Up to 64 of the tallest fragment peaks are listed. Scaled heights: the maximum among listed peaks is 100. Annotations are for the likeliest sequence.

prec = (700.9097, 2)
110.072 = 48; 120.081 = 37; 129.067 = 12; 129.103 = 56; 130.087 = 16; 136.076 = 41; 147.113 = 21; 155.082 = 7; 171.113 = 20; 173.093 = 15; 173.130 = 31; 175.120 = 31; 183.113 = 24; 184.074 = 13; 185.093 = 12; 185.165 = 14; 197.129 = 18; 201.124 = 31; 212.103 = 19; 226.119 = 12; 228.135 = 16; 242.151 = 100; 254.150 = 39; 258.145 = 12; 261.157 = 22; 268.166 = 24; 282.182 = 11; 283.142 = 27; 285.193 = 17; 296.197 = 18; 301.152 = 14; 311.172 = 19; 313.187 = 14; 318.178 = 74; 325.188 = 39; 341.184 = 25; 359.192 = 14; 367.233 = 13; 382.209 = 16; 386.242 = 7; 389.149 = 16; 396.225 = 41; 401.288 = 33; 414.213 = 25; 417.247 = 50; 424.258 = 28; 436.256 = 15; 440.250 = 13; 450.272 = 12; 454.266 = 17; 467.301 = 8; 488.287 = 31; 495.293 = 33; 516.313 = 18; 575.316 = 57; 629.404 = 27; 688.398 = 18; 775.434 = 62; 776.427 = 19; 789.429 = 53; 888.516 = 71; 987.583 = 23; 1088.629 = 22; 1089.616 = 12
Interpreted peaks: {"b2": 129.067, "y1-H2O": 129.103, "y1-NH3": 130.087, "y1": 147.113, "int. AT-H2O": 155.082, "int. GL": 171.113, "int. AT": 173.093, "int. TV-CO": 173.130, "int. TV-H2O": 183.113, "int. TV": 201.124, "int. AVG": 228.135, "b3": 242.151, "int. SAV": 258.145, "y2": 261.157, "a4": 285.193, "y3-NH3": 301.152, "b4": 313.187, "y3": 318.178, "int. SISA": 359.192, "b5-H2O": 396.225, "y4": 417.247, "y9-NH3 2+": 436.256, "y5": 488.287, "b6-H2O": 495.293, "y6": 575.316, "y7": 688.398, "y8": 775.434, "y9": 888.516, "y10": 987.583, "y11": 1088.629}
Suggested sequence: AGLATVLSISAVGNK (confident)
Mods: none | Chemical formula: C61H109N17O20 | Monoisotopic mass: 1399.8035 Da | Intensity explained: 55% | Measured neutral mass: 1399.805 Da | Order not shown by the fragments: A1-G2

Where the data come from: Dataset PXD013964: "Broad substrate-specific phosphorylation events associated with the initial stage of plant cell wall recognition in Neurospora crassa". This one is from Neurospora crassa. Sample details: strain: FGSC 2489; genotype: wild type; medium: Vogel's salts, pre-grown on 2% sucrose; treatment: D-xylose; dose: 2 mM; time: 2 minute. The enzyme used for digestion was trypsin. MS used: Q Exactive.